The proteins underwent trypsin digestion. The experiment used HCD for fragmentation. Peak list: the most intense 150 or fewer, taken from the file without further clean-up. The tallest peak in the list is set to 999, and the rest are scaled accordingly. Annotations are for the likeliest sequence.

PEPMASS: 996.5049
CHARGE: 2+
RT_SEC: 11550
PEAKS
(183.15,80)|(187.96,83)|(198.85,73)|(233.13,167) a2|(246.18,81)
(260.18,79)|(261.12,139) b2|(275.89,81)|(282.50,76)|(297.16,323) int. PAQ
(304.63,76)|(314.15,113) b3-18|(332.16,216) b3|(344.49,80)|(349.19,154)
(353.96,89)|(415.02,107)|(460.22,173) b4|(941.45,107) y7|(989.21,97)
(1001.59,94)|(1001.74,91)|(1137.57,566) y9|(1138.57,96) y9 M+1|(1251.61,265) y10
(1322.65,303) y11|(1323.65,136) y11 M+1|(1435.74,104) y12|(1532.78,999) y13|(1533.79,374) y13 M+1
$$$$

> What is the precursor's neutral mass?
A neutral mass of 1990.995 Da follows from (m/z − 1.00728) × 2.

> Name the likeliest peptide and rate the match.
YPAQPLANPVYNINFDR
Probability correct: 0.99

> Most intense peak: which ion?
The identity of the m/z 1532.78 peak is y13: the last 13 residues (PLANPVYNINFDR), charge 1+.

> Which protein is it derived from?
Uncharacterized protein (CT1804, Q8KBI3), residues 154 to 170.

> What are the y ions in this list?
y7, y9, y10, y11, y12 and y13.

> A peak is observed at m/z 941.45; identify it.
The ion y7 accounts for m/z 941.45: the last 7 residues (YNINFDR), charge 1+.